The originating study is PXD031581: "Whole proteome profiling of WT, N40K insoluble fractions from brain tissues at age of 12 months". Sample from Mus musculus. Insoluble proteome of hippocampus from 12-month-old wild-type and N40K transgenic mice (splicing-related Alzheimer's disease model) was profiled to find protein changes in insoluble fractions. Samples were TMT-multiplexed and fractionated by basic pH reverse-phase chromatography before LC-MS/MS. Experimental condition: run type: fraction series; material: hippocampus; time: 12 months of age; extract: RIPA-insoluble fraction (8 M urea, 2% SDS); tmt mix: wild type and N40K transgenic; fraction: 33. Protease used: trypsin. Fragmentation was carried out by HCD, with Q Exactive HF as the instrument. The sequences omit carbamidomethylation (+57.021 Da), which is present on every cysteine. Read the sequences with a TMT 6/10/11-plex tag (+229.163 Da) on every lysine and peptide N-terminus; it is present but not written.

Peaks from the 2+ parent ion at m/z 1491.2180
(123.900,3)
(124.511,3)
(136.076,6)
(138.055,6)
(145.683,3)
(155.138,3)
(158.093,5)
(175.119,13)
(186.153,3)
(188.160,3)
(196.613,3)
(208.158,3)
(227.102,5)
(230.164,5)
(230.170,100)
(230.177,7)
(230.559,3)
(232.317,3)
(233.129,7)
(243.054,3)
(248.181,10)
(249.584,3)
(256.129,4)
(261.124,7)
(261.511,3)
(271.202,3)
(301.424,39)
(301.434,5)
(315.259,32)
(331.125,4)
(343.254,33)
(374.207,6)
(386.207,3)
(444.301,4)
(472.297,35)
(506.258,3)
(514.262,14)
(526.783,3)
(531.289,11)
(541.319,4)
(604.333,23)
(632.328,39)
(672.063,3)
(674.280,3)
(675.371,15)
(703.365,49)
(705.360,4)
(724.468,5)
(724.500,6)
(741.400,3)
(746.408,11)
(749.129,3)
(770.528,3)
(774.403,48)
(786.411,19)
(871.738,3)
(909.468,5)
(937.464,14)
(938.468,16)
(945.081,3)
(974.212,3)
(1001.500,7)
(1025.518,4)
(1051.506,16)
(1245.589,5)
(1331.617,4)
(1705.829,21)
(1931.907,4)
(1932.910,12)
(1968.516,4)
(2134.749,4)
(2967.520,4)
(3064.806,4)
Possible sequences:
* IECAAYNPEPYLSNESQPASPSTAR: firm
Elemental formula: C125[13C]4H198N33[15N]O45S; Calculated monoisotopic mass: 2980.4076 Da; Precursor mass error: +4.7 ppm; Matched intensity: 71%; Bond coverage: 12 of 24; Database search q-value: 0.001; Protein: Rho guanine nucleotide exchange factor 10 (Arhgef10, Q8C033); Observed mass: 2980.421 Da
Interpreted peaks: y1 175.119; y5 531.289; y8 786.411; y10 1001.500; y13 1331.617; b1 343.254; b2 472.297; b3 632.328; b4 703.365; b5 774.403; b6 937.464; b7 1051.506; y1-NH3 158.093; y5-NH3 514.262; a1 315.259; a2 444.301; a3 604.333; a4 675.371; a5 746.408; a6 909.468; int(PE) 227.102; int(PY-CO) 233.129; int(PAS) 256.129; int(PY) 261.124; int(SNE) 331.125; int(PYL) 374.207; Imm-Y 136.076; whole tag 230.170; b6 M+1 938.468